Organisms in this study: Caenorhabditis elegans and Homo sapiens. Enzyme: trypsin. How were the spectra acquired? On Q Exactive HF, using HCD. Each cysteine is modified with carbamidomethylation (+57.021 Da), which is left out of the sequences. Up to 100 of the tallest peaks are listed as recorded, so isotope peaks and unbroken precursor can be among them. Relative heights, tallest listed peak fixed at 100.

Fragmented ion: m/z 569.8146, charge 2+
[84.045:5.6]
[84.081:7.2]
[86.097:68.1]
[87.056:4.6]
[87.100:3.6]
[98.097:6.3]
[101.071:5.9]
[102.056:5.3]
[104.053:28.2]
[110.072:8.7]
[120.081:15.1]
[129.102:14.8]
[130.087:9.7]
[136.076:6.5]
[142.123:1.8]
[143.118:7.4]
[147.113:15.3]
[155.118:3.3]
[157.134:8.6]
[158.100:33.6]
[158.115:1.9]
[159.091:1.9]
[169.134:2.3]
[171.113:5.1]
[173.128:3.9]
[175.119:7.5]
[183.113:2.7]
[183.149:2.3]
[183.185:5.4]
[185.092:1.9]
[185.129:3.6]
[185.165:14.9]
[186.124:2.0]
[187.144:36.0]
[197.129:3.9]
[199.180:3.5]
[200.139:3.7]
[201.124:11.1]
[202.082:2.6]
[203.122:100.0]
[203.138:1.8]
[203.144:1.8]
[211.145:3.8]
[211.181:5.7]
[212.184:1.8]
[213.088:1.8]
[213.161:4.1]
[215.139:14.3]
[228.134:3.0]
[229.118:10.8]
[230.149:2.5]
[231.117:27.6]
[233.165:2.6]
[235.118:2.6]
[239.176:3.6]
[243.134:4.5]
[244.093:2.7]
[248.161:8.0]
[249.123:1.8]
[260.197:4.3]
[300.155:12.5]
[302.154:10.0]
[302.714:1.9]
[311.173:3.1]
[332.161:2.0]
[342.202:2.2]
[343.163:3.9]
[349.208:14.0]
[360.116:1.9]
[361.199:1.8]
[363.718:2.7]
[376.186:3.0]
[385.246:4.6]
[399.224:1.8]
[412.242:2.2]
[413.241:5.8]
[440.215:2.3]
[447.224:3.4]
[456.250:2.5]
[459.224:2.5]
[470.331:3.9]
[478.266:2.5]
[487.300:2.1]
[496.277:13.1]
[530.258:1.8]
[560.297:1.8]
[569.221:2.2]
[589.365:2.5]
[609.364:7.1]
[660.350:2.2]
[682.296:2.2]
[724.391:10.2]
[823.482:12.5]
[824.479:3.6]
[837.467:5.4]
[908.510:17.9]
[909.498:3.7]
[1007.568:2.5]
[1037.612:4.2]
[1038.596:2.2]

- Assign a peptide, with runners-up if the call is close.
  MVAIDIFTTK
Certainty: 99%

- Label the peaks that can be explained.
  a2 (203.122) | imm. L/I (86.097) | imm. M (104.053) | b2 (231.117) | y8 (908.510) | y1 (147.113) | imm. F (120.081) | y1-18 (129.102) | y3 (349.208) | y4 (496.277) | internal AID (300.155) | internal ID-28 (201.124) | internal ID (229.118) | y6 (724.391) | b3 (302.154) | y1-17 (130.087) | internal AI-28 (157.134) | y2 (248.161) | internal VA-28 (143.118) | imm. K-17 (84.081) | y5 (609.364) | internal AIDI (413.241) | y7 (837.467) | internal VA (171.113) | internal AI (185.129) | imm. L/I isotope (87.100) | internal DIF (376.186) | y2-18 (230.149) | y9 (1007.568) | y4-18 (478.266) | internal IDI (342.202) | internal FT (249.123) | internal VAID (399.224) | b5 (530.258)